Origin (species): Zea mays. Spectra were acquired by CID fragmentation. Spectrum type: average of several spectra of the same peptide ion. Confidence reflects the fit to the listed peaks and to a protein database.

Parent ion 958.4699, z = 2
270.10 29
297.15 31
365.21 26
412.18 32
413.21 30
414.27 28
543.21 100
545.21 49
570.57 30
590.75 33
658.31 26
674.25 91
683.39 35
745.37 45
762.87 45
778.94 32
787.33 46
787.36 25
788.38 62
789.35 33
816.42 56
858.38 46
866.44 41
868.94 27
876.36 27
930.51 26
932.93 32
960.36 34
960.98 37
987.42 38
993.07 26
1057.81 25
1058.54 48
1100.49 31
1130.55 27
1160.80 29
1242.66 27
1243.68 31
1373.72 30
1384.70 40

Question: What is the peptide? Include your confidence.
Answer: DPGAAMMLAELAMEAGLPK (99%)

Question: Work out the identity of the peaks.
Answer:
mz,ion
270.10,b(3)
297.15,internal PGAA
412.18,b(5)
414.27,y(4)
543.21,b(6)
674.25,b(7)
745.37,y(7)
787.36,b(8)
788.38,y(15) 2+
816.42,y(8)
858.38,b(9)
987.42,b(10)
1058.54,y(10)
1100.49,b(11)
1242.66,y(12)
1243.68,y(12) 13C
1373.72,y(13)